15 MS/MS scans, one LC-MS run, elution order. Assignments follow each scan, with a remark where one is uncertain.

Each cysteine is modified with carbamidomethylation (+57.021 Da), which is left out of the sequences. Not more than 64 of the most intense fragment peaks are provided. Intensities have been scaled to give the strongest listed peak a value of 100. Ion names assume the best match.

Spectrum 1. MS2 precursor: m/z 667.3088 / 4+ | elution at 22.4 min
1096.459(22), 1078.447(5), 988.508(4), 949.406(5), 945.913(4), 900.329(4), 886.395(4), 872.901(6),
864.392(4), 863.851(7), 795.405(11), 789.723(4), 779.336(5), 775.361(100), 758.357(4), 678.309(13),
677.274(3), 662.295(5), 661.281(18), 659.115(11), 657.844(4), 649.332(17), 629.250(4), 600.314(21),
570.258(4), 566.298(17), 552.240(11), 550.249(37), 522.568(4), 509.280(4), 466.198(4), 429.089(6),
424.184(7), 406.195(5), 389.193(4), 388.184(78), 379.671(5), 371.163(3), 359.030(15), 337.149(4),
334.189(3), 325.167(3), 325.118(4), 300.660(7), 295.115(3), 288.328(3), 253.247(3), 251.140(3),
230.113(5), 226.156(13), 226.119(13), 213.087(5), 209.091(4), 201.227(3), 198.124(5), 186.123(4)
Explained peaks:
406.195	y4
550.249	y6 +GS
678.309	y7 +Q
775.361	y8 +P
388.184	y8^2
334.189	b3 +VPH
779.336	b8
1096.459	b11 +STE
661.281	y7-17
379.671	y8-17^2
886.395	y9-17
949.406	b10-18
1078.447	b11-18
872.901	b18-18^2
198.124	internal QP-28
213.087	internal PD
226.119	internal QP
226.156	internal PK
230.113	internal TQ
566.298	internal PKPDAG
570.258	internal PDAGTQ
Ranked matches:
1. VPHGDTGDSTEPKPDAGTQPQGSSGDK via the M+1 peak 85%
2. something unlisted 15%
Source protein: Thioredoxin domain-containing protein (NEMVEDRAFT_v1g237233, A7SG87)

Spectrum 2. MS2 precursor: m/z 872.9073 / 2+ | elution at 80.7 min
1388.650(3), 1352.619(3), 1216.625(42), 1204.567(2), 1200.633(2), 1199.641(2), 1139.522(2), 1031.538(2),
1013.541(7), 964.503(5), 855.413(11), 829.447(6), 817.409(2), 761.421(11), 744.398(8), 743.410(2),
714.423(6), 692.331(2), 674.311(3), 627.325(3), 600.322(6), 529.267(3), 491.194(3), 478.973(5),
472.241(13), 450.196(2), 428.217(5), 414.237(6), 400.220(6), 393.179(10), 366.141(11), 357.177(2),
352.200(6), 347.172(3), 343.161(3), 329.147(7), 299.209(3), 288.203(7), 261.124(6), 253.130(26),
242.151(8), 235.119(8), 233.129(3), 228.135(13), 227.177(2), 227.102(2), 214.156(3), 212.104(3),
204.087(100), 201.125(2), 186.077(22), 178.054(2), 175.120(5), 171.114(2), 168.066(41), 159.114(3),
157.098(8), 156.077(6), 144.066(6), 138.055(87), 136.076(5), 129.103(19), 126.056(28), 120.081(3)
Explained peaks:
393.179	y3 +PYN
450.196	y4 +G
157.098	b2 +VG
228.135	b3 +A
1139.522	b11
1352.619	b14 +VGG
129.103	a2
136.076	imm(Y)
Ranked matches:
1. VGAVDMDVHQSVGGPYN 55%
2. something unlisted 45%

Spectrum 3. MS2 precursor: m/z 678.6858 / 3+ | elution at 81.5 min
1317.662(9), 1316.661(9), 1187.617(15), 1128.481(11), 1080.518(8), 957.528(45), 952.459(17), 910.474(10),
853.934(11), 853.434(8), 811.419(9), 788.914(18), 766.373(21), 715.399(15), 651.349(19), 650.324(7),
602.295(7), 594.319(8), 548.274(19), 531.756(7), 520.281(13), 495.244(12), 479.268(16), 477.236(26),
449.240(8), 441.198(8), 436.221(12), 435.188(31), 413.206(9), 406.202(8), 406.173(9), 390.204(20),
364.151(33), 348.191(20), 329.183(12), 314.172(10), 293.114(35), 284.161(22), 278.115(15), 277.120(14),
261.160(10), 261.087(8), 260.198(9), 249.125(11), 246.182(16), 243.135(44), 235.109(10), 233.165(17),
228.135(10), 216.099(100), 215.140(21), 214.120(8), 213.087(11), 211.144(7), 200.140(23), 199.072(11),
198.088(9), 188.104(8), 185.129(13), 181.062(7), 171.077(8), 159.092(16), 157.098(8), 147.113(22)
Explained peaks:
147.113	y1 +K
246.182	y2 +V
957.528	y8
479.268	y8^2
1187.617	y10 +TE
594.319	y10^2
1316.661	y11 +E
788.914	y13^2 +FI
853.434	y14^2 +E
216.099	b2 +TN
329.183	b3 +I
650.324	y11-17^2
198.088	b2-18
199.072	b2-17
441.198	b4-17
188.104	a2
390.204	internal IEF
853.934	y14^2 iso1
1317.662	y11 iso1
Ranked matches:
1. TNIEFIETEPEEKEVVK 99%

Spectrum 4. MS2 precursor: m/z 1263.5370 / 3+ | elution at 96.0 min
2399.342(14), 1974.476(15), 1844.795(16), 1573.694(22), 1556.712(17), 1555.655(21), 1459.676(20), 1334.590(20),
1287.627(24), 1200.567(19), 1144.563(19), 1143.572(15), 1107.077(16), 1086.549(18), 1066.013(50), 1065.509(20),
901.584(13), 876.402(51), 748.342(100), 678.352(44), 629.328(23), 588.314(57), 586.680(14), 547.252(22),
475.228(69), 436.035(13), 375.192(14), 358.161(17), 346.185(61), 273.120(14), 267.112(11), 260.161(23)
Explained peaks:
346.185	y3 +NGR
475.228	y4 +E
588.314	y5 +L
748.342	y6 +C
876.402	y7 +Q
1086.549	y9 +PL
1143.572	y10 +G
1200.567	y11 +G
1287.627	y12 +S
1459.676	y14 +GD
1573.694	y15 +N
273.120	b3 +TNG
1334.590	b12
267.112	internal EH
Ranked matches:
1. TNGYSVDEHSMICAGGAGSSACNGDSGGPLQCLENGR via the M+3 peak 75%
2. TNGYSVDEHSMICAGGAGSSACN(deam)GDSGGPLQCLENGR via the M+2 peak 15%
Deamidation and a 13C precursor both add about 1 Da.
Source protein: Peptidase S1 domain-containing protein (NEMVEDRAFT_v1g199428, A7RMT5)

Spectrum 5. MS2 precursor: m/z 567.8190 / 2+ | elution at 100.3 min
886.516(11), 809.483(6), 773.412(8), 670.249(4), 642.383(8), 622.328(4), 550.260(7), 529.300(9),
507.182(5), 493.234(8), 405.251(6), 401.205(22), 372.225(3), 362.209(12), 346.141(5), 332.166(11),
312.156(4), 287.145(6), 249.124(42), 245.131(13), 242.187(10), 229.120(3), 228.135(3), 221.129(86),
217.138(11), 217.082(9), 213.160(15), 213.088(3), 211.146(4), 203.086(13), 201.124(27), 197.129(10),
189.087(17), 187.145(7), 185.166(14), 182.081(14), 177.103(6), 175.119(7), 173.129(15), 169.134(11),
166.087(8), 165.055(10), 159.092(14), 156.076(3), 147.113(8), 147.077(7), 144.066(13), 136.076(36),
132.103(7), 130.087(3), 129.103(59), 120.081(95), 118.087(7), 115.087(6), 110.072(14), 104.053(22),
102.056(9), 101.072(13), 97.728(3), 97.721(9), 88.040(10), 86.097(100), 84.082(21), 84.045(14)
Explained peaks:
118.087	y1 +V
401.205	y4 +PDA
529.300	y5 +K
642.383	y6 +I
886.516	y8 +LM
249.124	b2 +TF
362.209	b3 +L
221.129	a2
213.088	internal PD
217.138	internal LM-28
242.187	internal IK
245.131	internal LM
84.082	imm(K-17)
86.097	imm(L/I)
88.040	imm(D)
104.053	imm(M)
120.081	imm(F)
Ranked matches:
1. TFLMIKPDAV 85%
2. something unlisted 15%
Source protein: Nucleoside diphosphate kinase (NEMVEDRAFT_v1g169568, A7SE68)

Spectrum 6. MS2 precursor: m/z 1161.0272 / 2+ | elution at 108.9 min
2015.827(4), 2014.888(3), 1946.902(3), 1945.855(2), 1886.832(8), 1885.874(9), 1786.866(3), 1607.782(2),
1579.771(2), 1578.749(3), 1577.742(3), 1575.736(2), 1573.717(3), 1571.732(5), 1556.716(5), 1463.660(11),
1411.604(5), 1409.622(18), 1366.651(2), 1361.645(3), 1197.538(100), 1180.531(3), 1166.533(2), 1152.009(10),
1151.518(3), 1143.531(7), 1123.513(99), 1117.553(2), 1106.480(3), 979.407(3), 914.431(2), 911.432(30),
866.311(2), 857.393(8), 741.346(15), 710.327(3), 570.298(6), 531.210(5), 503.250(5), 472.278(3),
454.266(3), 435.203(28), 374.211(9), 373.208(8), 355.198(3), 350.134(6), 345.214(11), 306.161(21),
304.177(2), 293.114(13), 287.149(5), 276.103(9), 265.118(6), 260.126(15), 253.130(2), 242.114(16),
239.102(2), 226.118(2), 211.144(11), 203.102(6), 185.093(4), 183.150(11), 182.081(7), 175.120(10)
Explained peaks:
175.120	y1 +R
306.161	y2 +M
435.203	y3 +E
911.432	y7
1123.513	y9 +PD
1463.660	y12 +PQD
304.177	b2 +FR
710.327	b5 +ENY
857.393	b6 +F
1197.538	b9 +PQD
1409.622	b11 +PD
1885.874	b15
2014.888	b16 +E
1106.480	y9-17
287.149	b2-17
1151.518	precursor-18^2
1152.009	precursor-17^2
226.118	internal PQ
Ranked matches:
1. FRENYFPQDPDFITDEMR via the M+1 peak 90%
Source protein: Uncharacterized protein (NEMVEDRAFT_v1g70014, A7S7J7)

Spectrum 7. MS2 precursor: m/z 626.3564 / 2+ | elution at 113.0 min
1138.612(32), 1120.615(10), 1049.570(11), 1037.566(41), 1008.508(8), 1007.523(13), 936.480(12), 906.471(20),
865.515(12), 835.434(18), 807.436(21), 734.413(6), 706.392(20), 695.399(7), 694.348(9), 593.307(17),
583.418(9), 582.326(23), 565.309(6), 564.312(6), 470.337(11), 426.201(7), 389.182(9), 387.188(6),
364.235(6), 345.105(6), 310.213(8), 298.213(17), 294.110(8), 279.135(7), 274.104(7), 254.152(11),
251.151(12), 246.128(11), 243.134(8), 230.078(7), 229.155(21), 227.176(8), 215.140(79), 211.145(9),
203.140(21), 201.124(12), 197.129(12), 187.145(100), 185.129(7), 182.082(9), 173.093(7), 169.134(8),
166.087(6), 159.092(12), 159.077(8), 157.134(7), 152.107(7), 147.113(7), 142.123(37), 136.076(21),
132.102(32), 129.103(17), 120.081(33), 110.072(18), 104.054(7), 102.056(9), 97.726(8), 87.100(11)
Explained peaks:
132.102	y1 +L
203.140	y2 +A
582.326	y5 +HIE
865.515	y8 +GLL
1037.566	y10 +GD
1138.612	y11 +T
215.140	b2 +IT
387.188	b4 +GD
807.436	b8
1049.570	b10 +IE
185.129	y2-18
564.312	y5-18
197.129	b2-18
254.152	b3-18
426.201	b5-18
187.145	a2
159.077	internal TG
227.176	internal LL
230.078	internal GDG
243.134	internal IE
251.151	internal LH
274.104	internal TGD
364.235	internal LLH
102.056	imm(E)
110.072	imm(H)
Ranked matches:
1. ITGDGLLHIEAL 98%
Source protein: SHSP domain-containing protein (NEMVEDRAFT_v1g129111, A7SRS3)

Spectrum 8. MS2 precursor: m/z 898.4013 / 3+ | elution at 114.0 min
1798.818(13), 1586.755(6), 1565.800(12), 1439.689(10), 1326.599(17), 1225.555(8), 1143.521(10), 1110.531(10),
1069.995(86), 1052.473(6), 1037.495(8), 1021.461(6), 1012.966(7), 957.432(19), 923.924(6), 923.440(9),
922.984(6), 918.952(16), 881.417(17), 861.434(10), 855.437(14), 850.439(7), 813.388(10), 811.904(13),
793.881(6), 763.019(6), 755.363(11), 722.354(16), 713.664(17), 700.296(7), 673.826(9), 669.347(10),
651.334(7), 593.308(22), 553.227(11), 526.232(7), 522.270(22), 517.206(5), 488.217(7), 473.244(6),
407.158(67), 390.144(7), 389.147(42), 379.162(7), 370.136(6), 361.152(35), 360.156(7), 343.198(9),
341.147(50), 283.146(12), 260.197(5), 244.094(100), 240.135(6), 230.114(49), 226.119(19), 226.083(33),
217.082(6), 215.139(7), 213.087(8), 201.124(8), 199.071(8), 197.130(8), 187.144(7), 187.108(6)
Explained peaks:
522.270	y4
593.308	y5 +A
722.354	y6 +E
850.439	y7 +K
1110.531	y9 +EM
1225.555	y10 +D
1326.599	y11 +T
1439.689	y12 +I
1586.755	y13 +F
793.881	y13^2
1798.818	y15 +PD
957.432	y16^2 +D
1021.461	y17^2 +Q
1069.995	y18^2 +P
1143.521	y19^2 +F
244.094	b2 +EN
407.158	b3 +Y
1012.966	y17-17^2
226.083	b2-18
389.147	b3-18
379.162	a3
187.144	internal IT-28
197.130	internal IT-18
199.071	internal TD-18
213.087	internal DP
215.139	internal IT
217.082	internal TD
226.119	internal PQ
341.147	internal PQD
360.156	internal PDF
473.244	internal PDFI
488.217	internal FPQD
553.227	internal PQDPD
700.296	internal PQDPDF
Ranked matches:
1. ENYFPQDPDFITDEMKEAPSYR via the M+1 peak 90%
Source protein: Uncharacterized protein (NEMVEDRAFT_v1g70038, A7S7J2)

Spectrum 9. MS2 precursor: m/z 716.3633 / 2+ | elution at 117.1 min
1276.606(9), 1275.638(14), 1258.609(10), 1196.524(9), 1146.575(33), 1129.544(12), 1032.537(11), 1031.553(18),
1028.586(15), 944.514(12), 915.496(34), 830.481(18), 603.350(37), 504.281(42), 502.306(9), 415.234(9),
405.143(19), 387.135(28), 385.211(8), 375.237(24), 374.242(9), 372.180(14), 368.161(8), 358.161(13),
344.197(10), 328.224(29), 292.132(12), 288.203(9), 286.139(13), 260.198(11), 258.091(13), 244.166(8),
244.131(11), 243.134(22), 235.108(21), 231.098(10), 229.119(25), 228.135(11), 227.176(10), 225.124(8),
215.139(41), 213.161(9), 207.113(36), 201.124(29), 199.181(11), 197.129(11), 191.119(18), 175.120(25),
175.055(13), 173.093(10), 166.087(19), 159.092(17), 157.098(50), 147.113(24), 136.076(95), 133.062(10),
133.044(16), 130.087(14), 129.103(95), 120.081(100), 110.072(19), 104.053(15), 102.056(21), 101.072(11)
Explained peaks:
175.120	y1 +R
288.203	y2 +L
375.237	y3 +S
504.281	y4 +E
603.350	y5 +V
830.481	y7 +NL
944.514	y8 +N
1031.553	y9 +S
1146.575	y10 +D
1275.638	y11 +E
157.098	b1 +(carb)-L
286.139	b2 +E
1129.544	y10-17
1258.609	y11-17
129.103	a1
102.056	imm(E)
Ranked matches:
1. (carb)-LEDSNNLVESLR 85%
2. something unlisted 15%
Source protein: Myosin motor domain-containing protein (NEMVEDRAFT_v1g60683, A7RUF8)

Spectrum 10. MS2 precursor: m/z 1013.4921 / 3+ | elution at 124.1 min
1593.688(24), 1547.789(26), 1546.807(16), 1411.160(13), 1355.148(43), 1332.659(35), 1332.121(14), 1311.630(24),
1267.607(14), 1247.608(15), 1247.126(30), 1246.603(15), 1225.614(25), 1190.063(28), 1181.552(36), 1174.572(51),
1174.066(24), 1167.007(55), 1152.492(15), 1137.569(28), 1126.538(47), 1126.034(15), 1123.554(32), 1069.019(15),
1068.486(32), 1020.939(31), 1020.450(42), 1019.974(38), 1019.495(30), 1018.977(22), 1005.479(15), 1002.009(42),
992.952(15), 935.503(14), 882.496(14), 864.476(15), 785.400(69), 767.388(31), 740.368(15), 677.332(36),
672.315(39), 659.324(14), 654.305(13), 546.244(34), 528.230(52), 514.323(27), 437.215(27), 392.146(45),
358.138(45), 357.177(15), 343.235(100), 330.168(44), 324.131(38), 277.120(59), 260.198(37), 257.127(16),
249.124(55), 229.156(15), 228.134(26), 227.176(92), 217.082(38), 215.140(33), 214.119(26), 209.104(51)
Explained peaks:
343.235	y3 +PVK
864.476	y7
935.503	y8 +A
1137.569	y10 +SD
1018.977	y18^2
1126.034	y20^2 +DV
1190.063	y21^2 +Q
1246.603	y22^2 +I
330.168	b3 +SLE
546.244	b5 +SE
659.324	b6 +I
229.156	y2-17
1181.552	y21-17^2
528.230	b5-18
357.177	internal IQD
1126.538	y20^2 iso1
Ranked matches:
1. SLESEIQDVGQEVNKEDSDAINYMPVK via the M+1 peak 90%
Source protein: Uncharacterized protein (NEMVEDRAFT_v1g223229, A7T734)

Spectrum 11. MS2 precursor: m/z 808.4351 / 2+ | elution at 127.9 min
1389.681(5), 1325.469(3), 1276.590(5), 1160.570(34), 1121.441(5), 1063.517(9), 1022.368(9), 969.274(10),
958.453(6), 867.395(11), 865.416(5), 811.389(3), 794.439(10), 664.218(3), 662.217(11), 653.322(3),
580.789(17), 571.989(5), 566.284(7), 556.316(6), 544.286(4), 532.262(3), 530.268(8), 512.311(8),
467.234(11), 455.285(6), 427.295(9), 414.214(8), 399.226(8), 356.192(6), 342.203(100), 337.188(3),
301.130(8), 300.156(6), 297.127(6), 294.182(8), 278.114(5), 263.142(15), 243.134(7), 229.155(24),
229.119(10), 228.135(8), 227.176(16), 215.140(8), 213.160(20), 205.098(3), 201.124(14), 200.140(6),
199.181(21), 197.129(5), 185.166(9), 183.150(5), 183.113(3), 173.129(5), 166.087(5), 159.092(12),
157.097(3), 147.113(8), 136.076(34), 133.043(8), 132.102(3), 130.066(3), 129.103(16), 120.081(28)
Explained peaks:
147.113	y1 +K
294.182	y2 +F
865.416	y7
1063.517	y9 +PT
532.262	y9^2
1160.570	y10 +P
580.789	y10^2
227.176	b2 +LI
342.203	b3 +D
455.285	b4 +L
129.103	y1-18
199.181	a2
427.295	a4
120.081	imm(F)
Ranked matches:
1. LIDLPPTPDIMDFK via the M+1 peak 99%
Source protein: Dynactin subunit 1 (NEMVEDRAFT_v1g81224, A7RGS4)

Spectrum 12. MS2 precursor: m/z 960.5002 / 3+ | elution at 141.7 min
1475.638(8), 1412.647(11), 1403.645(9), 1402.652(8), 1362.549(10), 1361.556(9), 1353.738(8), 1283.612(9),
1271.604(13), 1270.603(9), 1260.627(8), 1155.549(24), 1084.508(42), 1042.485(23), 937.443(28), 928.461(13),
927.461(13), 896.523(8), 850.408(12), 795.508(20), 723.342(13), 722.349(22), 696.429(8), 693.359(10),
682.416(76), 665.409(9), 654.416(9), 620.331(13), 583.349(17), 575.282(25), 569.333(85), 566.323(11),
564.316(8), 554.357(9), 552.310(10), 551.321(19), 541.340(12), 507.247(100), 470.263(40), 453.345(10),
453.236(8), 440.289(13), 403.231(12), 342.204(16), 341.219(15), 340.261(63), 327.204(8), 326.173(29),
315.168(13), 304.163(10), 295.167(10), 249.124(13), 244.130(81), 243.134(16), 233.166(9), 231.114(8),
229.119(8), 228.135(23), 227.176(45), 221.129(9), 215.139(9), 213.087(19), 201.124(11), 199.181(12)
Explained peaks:
304.163	y2 +ER
403.231	y3 +V
575.282	y5 +GD
722.349	y6 +F
850.408	y7 +Q
937.443	y8 +S
1084.508	y9 +F
1155.549	y10 +A
1283.612	y11 +Q
1412.647	y12 +E
896.523	b8
1353.738	b12
1260.627	y22-17^2
552.310	b5-18
Ranked matches:
1. VKNLDNLVTNELLEQAFSQFGDVER via the M+1 peak 99%
Source protein: RRM domain-containing protein (NEMVEDRAFT_v1g112507, A7SBS2)

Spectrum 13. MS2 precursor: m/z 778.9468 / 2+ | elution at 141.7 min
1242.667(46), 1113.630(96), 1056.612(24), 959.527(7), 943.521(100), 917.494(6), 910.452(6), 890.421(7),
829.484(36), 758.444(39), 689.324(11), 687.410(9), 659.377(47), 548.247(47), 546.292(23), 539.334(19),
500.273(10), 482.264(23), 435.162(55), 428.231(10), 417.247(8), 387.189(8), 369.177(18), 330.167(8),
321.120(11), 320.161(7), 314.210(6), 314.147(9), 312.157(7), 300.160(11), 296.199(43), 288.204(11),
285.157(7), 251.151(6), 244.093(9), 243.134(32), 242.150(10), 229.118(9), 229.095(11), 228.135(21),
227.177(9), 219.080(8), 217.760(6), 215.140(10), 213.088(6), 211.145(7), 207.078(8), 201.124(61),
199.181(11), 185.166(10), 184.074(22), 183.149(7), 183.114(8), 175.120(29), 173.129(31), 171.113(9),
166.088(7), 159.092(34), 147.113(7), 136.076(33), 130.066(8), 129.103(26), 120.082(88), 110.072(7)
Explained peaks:
175.120	y1 +R
288.204	y2 +L
417.247	y3 +E
546.292	y4 +E
659.377	y5 +L
758.444	y6 +V
829.484	y7 +A
943.521	y8 +N
1056.612	y9 +I
1113.630	y10 +G
1242.667	y11 +E
201.124	b2 +LS
314.210	b3 +L
500.273	b5 +EG
183.114	b2-18
296.199	b3-18
482.264	b5-18
173.129	a2
171.113	internal GI
215.140	internal LE-28
228.135	internal IN
243.134	internal LE
285.157	internal GIN
312.157	internal SLE-18
330.167	internal SLE
387.189	internal SLEG
Ranked matches:
1. LSLEGINAVLEELR via the M+1 peak 99%
Source protein: Vacuolar protein-sorting-associated protein 25 (NEMVEDRAFT_v1g161954, A7RRM9)

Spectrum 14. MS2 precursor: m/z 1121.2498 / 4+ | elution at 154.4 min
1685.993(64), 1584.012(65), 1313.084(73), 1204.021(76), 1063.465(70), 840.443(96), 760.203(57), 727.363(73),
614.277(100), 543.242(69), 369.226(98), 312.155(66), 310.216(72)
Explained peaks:
369.226	y3 +PPR
1063.465	y9
543.242	b5
614.277	b6 +A
727.363	b7 +I
840.443	b8 +I
Ranked matches:
1. EGENIAIISEPTCEEALSMWMDEFIDYKDEGYCANPPR via the M+2 peak 60%
2. something unlisted 40%

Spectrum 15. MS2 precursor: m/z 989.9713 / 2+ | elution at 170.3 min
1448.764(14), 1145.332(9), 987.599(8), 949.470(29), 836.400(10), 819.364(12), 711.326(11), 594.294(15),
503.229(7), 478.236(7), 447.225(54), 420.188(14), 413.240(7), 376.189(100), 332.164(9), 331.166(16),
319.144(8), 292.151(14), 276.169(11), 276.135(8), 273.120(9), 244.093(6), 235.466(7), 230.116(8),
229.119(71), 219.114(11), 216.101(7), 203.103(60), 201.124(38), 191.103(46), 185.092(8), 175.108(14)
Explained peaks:
191.103	y2 +TA
292.151	y3 +T
711.326	y7
229.119	b2 +DL
376.189	b3 +F
447.225	b4 +A
594.294	b5 +F
836.400	b7 +QN
949.470	b8 +L
478.236	y5-18
819.364	b7-17
201.124	a2
175.108	internal TT-28
185.092	internal TT-18
203.103	internal TT
219.114	internal FA
273.120	internal TNG
276.135	internal FQ
420.188	internal FTNG
Ranked matches:
1. DLFAFQNLGDFTNGFTTA 99%
Source protein: alpha-galactosidase (NEMVEDRAFT_v1g220553, A7T0R0)

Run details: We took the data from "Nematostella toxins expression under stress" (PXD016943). Source species: Nematostella vectensis. Three female polyps per tube frozen in liquid nitrogen, lysed in 8 M urea/400 mM ammonium bicarbonate, centrifuged, BCA assay; 10 µg protein analysed by LC-MS/MS on Q Exactive Plus, label-free quantification, technical triplicates. Conditions of this sample: material: whole polyps (3 females pooled); strain: North Carolina population; treatment: control (20 °C, normal conditions). The digesting enzyme was trypsin. How were the ions fragmented? By HCD.